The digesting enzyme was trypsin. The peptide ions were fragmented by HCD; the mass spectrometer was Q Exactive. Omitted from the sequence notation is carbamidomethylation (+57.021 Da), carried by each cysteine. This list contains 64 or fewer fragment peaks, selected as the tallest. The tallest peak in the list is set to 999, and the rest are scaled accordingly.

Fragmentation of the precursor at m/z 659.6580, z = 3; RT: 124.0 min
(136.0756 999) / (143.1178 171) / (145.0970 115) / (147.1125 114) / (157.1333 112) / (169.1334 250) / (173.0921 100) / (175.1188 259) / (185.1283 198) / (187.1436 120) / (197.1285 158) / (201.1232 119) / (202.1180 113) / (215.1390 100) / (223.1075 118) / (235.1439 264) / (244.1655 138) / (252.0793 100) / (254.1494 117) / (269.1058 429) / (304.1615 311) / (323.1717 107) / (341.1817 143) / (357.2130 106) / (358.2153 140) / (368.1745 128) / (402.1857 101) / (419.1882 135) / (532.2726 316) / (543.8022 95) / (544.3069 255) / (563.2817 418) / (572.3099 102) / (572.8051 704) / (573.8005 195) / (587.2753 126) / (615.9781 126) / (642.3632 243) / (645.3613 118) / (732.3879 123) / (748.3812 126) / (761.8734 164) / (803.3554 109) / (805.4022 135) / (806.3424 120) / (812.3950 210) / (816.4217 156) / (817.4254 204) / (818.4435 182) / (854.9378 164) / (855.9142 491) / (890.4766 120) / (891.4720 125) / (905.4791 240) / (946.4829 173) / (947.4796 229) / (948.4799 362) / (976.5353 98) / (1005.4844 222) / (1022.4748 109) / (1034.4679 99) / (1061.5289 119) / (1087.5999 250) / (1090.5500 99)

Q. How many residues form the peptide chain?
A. Peptide length = 17 residues.

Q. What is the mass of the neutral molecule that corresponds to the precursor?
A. Mass (neutral) 1975.952 Da, computed as (m/z − 1.00728) × 3.

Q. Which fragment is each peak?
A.
269.1058 b2
563.2817 y5
854.9378 y15++
805.4022 y14++
368.1745 b3
748.3812 y13++
587.2753 b10++
615.9781 y16+++
1061.5289 y9
147.1125 y1
803.3554 b7
402.1857 b7++

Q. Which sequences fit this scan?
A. MHVNPSHLEQLQPGFDK (secure, 99%)